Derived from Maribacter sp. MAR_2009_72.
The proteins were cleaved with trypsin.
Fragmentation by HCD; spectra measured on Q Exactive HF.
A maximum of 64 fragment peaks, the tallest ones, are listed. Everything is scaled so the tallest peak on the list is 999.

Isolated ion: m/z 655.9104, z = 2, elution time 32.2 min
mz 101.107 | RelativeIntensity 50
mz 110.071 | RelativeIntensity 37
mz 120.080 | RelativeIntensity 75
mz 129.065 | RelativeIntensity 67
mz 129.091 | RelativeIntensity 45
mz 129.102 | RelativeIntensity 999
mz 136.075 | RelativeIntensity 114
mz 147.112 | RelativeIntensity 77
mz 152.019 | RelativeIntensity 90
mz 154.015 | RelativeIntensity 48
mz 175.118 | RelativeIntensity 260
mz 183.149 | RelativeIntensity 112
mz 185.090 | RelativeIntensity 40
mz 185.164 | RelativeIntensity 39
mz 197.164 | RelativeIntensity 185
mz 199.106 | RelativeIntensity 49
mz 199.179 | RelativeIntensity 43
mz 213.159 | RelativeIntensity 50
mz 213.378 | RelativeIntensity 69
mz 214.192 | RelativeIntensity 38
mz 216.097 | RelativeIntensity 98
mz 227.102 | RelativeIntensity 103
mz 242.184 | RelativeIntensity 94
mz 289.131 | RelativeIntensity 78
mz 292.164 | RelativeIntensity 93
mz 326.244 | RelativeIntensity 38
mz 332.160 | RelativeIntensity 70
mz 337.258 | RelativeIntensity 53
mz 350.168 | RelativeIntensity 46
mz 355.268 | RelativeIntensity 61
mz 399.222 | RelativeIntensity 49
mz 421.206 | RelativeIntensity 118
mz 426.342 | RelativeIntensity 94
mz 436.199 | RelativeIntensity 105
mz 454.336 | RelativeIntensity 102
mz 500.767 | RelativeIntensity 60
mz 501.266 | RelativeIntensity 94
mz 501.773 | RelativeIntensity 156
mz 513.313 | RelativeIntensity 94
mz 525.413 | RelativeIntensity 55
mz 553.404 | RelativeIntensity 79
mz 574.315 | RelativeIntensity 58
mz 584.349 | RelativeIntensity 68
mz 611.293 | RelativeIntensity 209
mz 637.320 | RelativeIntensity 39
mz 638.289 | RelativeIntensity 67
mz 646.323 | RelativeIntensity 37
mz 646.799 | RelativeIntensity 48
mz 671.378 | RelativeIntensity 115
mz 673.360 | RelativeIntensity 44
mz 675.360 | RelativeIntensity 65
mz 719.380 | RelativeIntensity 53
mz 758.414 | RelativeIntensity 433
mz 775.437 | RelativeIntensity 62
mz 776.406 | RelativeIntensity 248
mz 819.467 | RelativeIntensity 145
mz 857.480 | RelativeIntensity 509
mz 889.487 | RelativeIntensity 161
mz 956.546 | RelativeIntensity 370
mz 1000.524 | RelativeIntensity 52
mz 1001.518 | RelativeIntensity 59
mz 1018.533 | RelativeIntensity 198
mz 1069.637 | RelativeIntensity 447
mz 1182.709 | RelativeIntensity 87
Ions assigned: a1 = 101.107 | y1 = 175.118 | a2 = 214.192 | b2 = 242.184 | internal-IIV = 326.244 | b3-18 = 337.258 | b3 = 355.268 | a4 = 426.342 | b4 = 454.336 | y4 = 513.313 | a5 = 525.413 | b5 = 553.404 | y5 = 584.349 | y6 = 671.378 | y7 = 758.414 | y8 = 857.480 | y9 = 956.546 | y10 = 1069.637 | y11 = 1182.709
Top candidate: KIIVVSSAPQIR, probability 0.99
Formula: C59H107N17O16 | Explained intensity: 39% | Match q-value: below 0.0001 | Precursor neutral mass: 1309.806 Da | Residues the ladder does not order: P9-I11